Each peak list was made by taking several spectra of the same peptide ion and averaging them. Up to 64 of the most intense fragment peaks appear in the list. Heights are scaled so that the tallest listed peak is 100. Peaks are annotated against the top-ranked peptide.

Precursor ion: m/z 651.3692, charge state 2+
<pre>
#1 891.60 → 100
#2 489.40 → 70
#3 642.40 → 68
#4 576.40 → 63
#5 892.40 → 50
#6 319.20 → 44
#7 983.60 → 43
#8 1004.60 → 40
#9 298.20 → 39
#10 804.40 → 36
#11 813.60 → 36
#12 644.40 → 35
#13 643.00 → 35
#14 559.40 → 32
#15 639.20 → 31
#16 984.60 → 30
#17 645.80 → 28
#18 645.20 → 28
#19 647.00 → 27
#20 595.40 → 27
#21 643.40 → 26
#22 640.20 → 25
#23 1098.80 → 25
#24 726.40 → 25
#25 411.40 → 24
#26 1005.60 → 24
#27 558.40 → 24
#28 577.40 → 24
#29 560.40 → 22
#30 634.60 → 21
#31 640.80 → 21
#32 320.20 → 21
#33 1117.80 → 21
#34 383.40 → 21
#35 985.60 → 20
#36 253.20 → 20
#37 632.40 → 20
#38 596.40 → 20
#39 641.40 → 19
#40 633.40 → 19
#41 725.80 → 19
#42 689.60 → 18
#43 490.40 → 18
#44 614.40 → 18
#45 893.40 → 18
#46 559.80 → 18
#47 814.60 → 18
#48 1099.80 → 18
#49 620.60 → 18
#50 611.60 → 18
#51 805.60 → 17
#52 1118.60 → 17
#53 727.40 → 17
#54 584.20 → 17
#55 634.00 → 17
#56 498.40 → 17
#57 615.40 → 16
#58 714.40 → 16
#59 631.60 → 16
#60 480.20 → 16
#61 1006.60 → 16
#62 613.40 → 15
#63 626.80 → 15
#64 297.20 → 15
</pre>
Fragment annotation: y3 +DGK at 319.20 | y5 +GL at 489.40 | y6 +S at 576.40 | y7 +L at 689.60 | y8 +D at 804.40 | y9 +S at 891.60 | y10 +I at 1004.60 | y11 +L at 1117.80 | y11²⁺ at 559.40 | b3 +ALL at 298.20 | b4 +I at 411.40 | b5 +S at 498.40 | b6 +D at 613.40 | b7 +L at 726.40 | b8 +S at 813.60 | b10 +GL at 983.60 | b11 +D at 1098.80 | y6-H2O at 558.40 | b6-H2O at 595.40 | a4 at 383.40 | precursor-H2O²⁺ at 642.40 | y5 13C at 490.40 | y6 13C at 577.40 | y8 13C at 805.60 | b8 13C at 814.60 | y9 13C at 892.40 | b10 13C at 984.60 | y10 13C at 1005.60 | b11 13C at 1099.80
Suggested sequence: ALLISDLSGLDGK (0.99)
Modifications: none
Intensity explained: 58%
Backbone bonds with an ion: 9 of 12
Order taken from the database: A1-L2, G9-L10, G12-K13

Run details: Origin (species): Danio rerio. Fragmentation: CID. Fragments were measured at unit resolution, so match them within 0.5 m/z.